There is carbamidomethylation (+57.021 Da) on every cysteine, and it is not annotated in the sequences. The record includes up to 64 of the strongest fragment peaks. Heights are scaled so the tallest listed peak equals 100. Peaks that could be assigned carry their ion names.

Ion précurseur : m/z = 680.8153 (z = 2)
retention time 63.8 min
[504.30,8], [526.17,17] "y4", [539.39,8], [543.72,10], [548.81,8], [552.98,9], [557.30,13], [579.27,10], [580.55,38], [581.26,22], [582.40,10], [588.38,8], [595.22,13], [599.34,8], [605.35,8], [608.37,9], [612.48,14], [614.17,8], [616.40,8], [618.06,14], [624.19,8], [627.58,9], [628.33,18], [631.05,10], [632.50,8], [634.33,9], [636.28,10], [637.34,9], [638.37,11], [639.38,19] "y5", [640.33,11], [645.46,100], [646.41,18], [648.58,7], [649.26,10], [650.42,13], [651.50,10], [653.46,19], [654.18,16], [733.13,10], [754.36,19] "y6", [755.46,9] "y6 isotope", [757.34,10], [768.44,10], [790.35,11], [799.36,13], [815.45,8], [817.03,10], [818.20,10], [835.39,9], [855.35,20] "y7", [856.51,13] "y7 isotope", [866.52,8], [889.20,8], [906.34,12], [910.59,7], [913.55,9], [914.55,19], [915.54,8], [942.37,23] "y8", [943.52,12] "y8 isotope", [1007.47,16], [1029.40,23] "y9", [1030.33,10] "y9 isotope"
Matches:
  SDESSTDLEELK[Label:13C(6)15N(2)] - 90%
Molecular formula: C48[13C]6H89N11[15N]2O27
Theoretical neutral mass: 1359.6133 Da
Precursor error: +2.0 ppm
Explained intensity: 19%
Bond coverage: 6 of 11
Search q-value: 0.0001
From protein: Protein spire homolog 1 (SPIRE1, Q08AE8)
Protein's organism: Homo sapiens
Observed mass: 1359.616 Da
Stretches of unproven order: S1-E3, E9-K12

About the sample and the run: Species of origin: Homo sapiens. Sample details: strain: RPE-1; material: cell lysate; extract: GFP nanotrap immunoprecipitation; silac channels: GFP (light), GFP-SNX3 (medium), GFP-SNX12 (heavy). Digestion: trypsin. Precursors were fragmented using CID; instrument: LTQ Orbitrap Velos. Low-resolution MS/MS; allow 0.5 m/z on fragment masses.